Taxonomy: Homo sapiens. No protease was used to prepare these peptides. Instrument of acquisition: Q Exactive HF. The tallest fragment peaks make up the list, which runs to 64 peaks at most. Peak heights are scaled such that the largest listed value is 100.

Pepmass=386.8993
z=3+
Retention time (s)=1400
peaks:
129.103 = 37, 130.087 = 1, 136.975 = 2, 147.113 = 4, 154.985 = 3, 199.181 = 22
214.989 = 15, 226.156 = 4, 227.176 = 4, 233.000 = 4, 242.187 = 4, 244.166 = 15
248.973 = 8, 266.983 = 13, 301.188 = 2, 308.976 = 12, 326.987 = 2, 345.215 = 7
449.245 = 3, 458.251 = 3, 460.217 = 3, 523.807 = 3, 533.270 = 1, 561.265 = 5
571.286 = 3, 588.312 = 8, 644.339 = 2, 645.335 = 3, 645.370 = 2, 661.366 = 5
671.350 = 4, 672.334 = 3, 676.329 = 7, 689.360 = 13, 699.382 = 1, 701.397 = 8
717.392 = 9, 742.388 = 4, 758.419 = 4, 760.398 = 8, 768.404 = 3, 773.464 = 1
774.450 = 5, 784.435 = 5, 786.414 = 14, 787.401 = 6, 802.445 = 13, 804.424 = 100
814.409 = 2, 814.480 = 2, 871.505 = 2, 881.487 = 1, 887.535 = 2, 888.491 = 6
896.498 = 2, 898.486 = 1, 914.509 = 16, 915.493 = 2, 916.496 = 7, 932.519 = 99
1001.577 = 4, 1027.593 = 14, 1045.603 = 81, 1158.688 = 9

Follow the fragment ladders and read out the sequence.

A precursor at m/z 386.8993 with charge 3+ means a neutral mass of 1157.676 Da.

From a start of water plus a proton (19.018), the y ions read from the C-terminal end:
y1 147.113: +128.095 = K
y2 244.166: +97.053 = P
y3 345.215: +101.049 = T
y 717.392: +372.177 = perhaps W + W
y 804.424: +87.032 = S
y 932.519: +128.095 = K
y 1045.603: +113.084 = L/I
Gap from the last y ion to MH+: 113.08 = L/I

b series read N-terminus first; origin at a proton (1.007):
b2 227.176: +226.169 = perhaps L/I + L/I
b 814.480: +587.304 = unidentified residues
What is left from the last b ion to MH+ less water: 326.19 = unidentified residues

Result: LLKS[gap 372.177]TPK, incomplete where a mass is shown. L = Leu or Ile.

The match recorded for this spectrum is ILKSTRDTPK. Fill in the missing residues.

The gap of 372.177 is TRD, calculated 372.176.
Calculated mass 1157.677 Da; observed 1157.676 Da.

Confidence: 99%
Fragment assignments: 129.103 [y1-H2O]; 130.087 [y1-NH3]; 147.113 [y1]; 199.181 [a2]; 226.156 [y2-H2O]; 227.176 [b2]; 242.187 [LK internal]; 244.166 [y2]; 345.215 [y3]; 458.251 [y8-NH3 2+]; 460.217 [STRD internal]; 699.382 [y6-H2O]; 717.392 [y6]; 786.414 [y7-H2O]; 787.401 [y7-NH3]; 804.424 [y7]; 814.480 [b7]; 914.509 [y8-H2O]; 915.493 [y8-NH3]; 932.519 [y8]; 1027.593 [y9-H2O]; 1045.603 [y9]; 1158.688 [precursor]